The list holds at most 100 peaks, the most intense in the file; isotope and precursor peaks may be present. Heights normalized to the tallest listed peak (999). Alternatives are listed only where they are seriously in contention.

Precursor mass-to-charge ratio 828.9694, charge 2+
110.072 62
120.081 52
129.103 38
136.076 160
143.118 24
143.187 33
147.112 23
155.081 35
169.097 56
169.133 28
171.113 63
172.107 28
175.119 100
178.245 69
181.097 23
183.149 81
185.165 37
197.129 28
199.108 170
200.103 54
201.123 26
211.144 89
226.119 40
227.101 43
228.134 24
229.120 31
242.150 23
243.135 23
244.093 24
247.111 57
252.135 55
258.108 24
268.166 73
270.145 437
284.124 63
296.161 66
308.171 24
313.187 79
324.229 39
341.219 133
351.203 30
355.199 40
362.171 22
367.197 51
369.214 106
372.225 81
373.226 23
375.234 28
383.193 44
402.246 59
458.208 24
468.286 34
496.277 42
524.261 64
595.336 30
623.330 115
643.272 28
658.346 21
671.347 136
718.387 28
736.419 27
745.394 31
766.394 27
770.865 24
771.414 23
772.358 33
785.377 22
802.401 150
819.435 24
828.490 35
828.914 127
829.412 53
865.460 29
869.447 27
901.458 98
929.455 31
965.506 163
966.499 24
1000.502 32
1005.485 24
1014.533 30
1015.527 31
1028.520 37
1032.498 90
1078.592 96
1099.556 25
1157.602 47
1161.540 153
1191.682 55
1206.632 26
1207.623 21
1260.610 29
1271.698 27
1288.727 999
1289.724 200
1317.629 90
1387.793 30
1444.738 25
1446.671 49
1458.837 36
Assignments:
175.119: y1
375.234: y3
965.506: y8
1078.592: y9
1191.682: y10
1288.727: y11
1387.793: y12
1458.837: y13
199.108: b2
270.145: b3
369.214: b4
1271.698: y11-NH3
181.097: b2-H2O
252.135: b3-H2O
351.203: b4-H2O
171.113: a2
242.150: a3
341.219: a4
169.097: internal PA
169.133: internal VP-CO
183.149: internal PL-CO
197.129: internal VP
201.123: internal SL
211.144: internal PL
258.108: internal QE
268.166: internal PAV
324.229: internal PLL
136.076: imm Y
1289.724: y11 13C
Rank 1: TPAVPLLYGLQESLR
Match probability: 99%
Mods: none
Elemental formula: C76H125N19O22
Calculated mass: 1655.9247 Da
Error: -0.2 ppm
Matched intensity: 51%
Cleavages seen: 8 of 14
Measured neutral mass: 1655.924 Da
Peptide ends: one end was not made by the enzyme

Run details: Species sampled: Moorella thermoacetica ATCC 39073. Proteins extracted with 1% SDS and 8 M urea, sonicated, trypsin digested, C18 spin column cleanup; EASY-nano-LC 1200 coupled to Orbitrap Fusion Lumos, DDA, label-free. Sample conditions: strain: ATCC 39073. The proteins underwent trypsin digestion. Acquisition: HCD on Orbitrap Fusion Lumos.